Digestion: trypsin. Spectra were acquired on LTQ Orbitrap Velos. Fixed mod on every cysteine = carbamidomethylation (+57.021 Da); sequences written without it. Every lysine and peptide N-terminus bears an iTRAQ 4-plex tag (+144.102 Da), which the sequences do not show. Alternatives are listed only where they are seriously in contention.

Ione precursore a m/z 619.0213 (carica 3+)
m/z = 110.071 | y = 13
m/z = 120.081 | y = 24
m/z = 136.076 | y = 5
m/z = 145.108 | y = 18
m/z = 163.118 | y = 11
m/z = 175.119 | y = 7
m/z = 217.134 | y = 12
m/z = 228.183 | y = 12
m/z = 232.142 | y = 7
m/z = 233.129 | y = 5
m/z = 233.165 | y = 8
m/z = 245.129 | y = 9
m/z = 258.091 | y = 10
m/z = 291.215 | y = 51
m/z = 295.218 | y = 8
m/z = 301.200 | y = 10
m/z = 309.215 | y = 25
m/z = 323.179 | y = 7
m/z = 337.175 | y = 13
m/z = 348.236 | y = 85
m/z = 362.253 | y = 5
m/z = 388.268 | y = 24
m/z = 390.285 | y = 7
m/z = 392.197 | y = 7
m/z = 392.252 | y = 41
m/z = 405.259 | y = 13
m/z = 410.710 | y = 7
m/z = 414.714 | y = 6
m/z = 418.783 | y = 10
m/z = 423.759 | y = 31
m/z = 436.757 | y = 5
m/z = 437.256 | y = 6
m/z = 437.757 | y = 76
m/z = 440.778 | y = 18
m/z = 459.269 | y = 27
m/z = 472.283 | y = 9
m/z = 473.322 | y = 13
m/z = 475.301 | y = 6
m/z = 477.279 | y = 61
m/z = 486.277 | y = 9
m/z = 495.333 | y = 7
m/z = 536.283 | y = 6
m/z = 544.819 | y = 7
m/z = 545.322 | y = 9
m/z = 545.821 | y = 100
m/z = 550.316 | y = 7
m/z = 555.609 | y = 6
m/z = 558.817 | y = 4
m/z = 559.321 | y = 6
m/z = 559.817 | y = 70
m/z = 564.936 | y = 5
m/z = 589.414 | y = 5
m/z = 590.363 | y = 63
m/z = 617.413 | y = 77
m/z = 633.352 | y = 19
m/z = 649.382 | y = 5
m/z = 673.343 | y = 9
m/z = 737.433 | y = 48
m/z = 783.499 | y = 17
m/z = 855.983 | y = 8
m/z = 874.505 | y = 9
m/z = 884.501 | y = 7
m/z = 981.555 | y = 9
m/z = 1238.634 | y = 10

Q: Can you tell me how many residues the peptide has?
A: 12 residues in total.

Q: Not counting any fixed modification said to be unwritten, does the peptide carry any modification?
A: No, there is none to report.

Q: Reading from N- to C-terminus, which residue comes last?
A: Lysine (K)

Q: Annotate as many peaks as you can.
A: y_1 +K at 291.215, y_2 +G at 348.236, y_3 +E at 477.279, y_4 +L at 590.363, y_5 +F at 737.433, y_6 +F at 884.501, y_7 +P at 981.555, y_9 +PC at 1238.634, b_1 +S at 232.142, b_3++ +LK at 309.215, b_5 +PC at 874.505, b_5++ at 437.757, b_7++ +PF at 559.817, b_8++ +F at 633.352, y_3-H2O at 459.269, PF-CO internal at 217.134, PF internal at 245.129, PC internal at 258.091, PFF internal at 392.197, imm F at 120.081, cleaved tag at 145.108

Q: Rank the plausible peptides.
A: SLKPCPFFLEGK
Assignment confidence: 0.99

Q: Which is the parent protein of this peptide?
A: Zinc finger CCCH-type with G patch domain-containing protein (ZGPAT, Q8N5A5), residues 176 to 187.

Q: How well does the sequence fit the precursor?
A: A theoretical m/z of 619.0219 puts the error at -1.0 ppm.

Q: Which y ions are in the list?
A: y1, y2, y3, y4, y5, y6, y7 and y9.

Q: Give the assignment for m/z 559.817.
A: For m/z 559.817, the assignment is b_7++: the first 7 residues (SLKPCPF), charge 2+.